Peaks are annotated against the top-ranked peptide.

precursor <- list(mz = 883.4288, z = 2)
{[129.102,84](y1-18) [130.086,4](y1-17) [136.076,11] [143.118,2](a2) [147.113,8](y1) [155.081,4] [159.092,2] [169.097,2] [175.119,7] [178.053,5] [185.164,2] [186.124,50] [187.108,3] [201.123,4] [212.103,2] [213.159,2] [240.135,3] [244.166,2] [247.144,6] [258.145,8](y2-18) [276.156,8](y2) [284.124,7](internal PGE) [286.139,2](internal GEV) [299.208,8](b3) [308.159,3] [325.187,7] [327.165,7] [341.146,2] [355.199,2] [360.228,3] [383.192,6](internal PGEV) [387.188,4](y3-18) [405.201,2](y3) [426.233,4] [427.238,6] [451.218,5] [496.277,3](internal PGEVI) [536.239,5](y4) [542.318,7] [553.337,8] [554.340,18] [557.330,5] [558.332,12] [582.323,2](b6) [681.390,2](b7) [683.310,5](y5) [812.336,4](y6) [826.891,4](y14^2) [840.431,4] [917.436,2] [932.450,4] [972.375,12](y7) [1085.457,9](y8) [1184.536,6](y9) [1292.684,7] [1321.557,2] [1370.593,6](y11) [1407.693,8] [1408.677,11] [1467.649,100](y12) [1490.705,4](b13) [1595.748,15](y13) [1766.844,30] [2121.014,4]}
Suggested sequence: IGKPGEVIC(+57.02)EFMEEK
Confidence in the match: confident, 99%
Elemental formula: C77H124N18O25S2
Theoretical neutral mass: 1764.8426 Da
Mass error: +0.2 ppm
Intensity explained: 55%
Backbone bonds with an ion: 13 of 14
Source protein: UspA domain-containing protein (NEMVEDRAFT_v1g246422, A7SNQ4)
Position in protein: 99-113
Measured neutral mass: 1764.843 Da
Residues the ladder does not order: G5-E6

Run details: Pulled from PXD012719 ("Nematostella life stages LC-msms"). Material from Nematostella vectensis was analysed. The digesting enzyme was trypsin. Recorded on Q Exactive. Processing: isotope clusters collapsed and converted to charge 1; other peaks left as measured.